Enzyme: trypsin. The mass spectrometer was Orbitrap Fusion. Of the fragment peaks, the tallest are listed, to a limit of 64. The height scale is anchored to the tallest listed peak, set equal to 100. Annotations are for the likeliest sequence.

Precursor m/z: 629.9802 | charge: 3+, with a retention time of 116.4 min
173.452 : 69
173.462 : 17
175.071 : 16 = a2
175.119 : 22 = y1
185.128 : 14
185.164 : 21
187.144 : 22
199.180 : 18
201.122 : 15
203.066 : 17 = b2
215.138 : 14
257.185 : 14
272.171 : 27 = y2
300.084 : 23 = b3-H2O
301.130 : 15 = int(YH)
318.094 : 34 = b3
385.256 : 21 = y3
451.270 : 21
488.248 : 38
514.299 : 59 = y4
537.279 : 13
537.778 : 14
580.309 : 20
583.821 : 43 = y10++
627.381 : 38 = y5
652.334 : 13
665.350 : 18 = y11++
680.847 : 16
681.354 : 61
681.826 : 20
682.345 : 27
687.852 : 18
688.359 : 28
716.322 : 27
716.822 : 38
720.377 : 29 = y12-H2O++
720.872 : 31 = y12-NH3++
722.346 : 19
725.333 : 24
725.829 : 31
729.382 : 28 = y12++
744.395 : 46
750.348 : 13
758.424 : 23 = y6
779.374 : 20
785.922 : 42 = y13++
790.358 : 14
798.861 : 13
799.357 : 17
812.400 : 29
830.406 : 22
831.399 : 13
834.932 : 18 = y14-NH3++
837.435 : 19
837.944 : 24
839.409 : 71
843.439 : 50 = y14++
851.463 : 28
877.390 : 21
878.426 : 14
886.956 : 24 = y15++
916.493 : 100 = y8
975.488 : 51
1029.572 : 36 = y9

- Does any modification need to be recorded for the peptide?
  Yes, the peptide is modified: deamidation on N1.

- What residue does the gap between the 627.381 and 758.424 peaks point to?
  A gap of 131.043 fits methionine (M), residue mass 131.040.

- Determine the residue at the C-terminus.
  Arginine, i.e. R.

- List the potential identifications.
  N(deam)SDIQYHIGTMIEIPR [0.99]

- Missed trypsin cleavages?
  Missed sites: 0.